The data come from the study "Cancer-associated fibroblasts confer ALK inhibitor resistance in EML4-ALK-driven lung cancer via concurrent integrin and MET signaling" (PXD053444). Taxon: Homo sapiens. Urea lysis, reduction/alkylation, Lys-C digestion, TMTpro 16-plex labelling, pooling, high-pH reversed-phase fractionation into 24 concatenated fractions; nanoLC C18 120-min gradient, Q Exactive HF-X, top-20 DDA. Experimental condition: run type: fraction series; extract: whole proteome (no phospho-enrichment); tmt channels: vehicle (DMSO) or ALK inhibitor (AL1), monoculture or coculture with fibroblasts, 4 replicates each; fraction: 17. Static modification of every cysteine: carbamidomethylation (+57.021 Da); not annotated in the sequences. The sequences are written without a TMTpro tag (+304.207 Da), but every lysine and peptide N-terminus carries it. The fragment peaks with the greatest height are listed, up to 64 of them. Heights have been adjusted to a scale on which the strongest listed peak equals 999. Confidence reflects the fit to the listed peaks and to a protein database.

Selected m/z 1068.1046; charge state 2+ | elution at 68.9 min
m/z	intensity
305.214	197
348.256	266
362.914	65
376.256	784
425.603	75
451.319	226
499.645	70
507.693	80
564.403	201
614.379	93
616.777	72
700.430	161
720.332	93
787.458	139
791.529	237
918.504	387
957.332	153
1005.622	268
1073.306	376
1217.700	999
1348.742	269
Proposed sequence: APNISMPDVDLNLK [0.99]
Theoretical neutral mass: 2134.1953 Da; Mass error: -0.3 ppm; Explained intensity: 79%; Bonds covered: 8 of 13; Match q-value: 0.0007; Species: Homo sapiens; Measured neutral mass: 2134.195 Da; Order not fixed by the main ion series: P2-I4, P7-D8, V9-D10, L11-N12
Annotated peaks: tag ion = 305.214; a1 = 348.256; b1 = 376.256; y1 = 451.319; y2 = 564.403; b4 = 700.430; b5 = 787.458; y4 = 791.529; b6 = 918.504; y6 = 1005.622; y8 = 1217.700; y9 = 1348.742